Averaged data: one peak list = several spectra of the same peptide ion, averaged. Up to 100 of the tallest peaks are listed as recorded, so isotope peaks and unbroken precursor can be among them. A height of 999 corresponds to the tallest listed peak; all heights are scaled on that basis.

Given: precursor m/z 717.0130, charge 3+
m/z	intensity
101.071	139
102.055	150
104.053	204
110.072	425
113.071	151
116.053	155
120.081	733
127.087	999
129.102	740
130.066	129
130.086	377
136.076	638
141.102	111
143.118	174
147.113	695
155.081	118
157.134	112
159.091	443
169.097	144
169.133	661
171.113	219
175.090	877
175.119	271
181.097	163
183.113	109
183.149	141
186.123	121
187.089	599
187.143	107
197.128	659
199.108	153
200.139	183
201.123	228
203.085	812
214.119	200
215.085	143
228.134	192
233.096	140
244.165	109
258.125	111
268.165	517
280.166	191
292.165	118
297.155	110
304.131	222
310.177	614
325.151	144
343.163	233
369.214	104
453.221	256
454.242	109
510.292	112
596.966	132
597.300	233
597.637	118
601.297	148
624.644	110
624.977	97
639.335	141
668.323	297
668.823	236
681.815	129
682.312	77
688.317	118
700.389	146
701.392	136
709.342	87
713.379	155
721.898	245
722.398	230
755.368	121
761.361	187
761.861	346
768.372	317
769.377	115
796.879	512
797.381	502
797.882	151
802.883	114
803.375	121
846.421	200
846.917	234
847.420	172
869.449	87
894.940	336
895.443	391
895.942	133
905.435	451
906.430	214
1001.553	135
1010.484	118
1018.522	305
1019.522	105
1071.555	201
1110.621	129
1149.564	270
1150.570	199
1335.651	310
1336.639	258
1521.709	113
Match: (+57.02)-AMTPVAWWMLHEETVYK, high; alternatively AM(+57.02)TPVAWWMLHEETVYK, very low
Too few site-determining ions to place the modification firmly.
Calculated mass: 2148.0173 Da; Matched intensity: 49%; Cleavages seen: 13 of 16; Protein: Acid stress chaperone HdeB (hdeB, P0AET2); Order not shown by the fragments: A1-T3, T14-V15
Annotation (best match): y(1)+ = 147.113, y(2)+ = 310.177, y(4)+ = 510.292, y(5)+ = 639.335, y(6)+ = 768.372, y(7)+ = 905.435, y(7)++ = 453.221, y(8)+ = 1018.522, y(9)+ = 1149.564, y(10)+ = 1335.651, y(10)++ = 668.323, y(11)+ = 1521.709, y(11)++ = 761.361, y(12)++ = 796.879, y(13)++ = 846.421, y(14)++ = 894.940, y(14)+++ = 596.966, y(1)-H2O+ = 129.102, y(1)-NH3+ = 130.086, y(2)-H2O+ = 292.165, a(1)+ = 101.071, int(PVA) = 268.165, int(TPVA) = 369.214, int(PVAW) = 454.242, immonium E = 102.055, immonium M = 104.053, immonium H = 110.072, immonium Y = 136.076, immonium W = 159.091, y(14)+++ isotope = 597.300, y(14)+++ 2nd isotope = 597.637, y(10)++ isotope = 668.823, y(6)+ isotope = 769.377, y(12)++ isotope = 797.381, y(12)++ 2nd isotope = 797.882, y(13)++ isotope = 846.917, y(13)++ 2nd isotope = 847.420, y(14)++ isotope = 895.443, y(14)++ 2nd isotope = 895.942, y(7)+ isotope = 906.430, y(8)+ isotope = 1019.522, y(9)+ isotope = 1150.570, y(10)+ isotope = 1336.639

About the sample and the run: The sample originates from Escherichia coli. The technique used to fragment the peptides was HCD.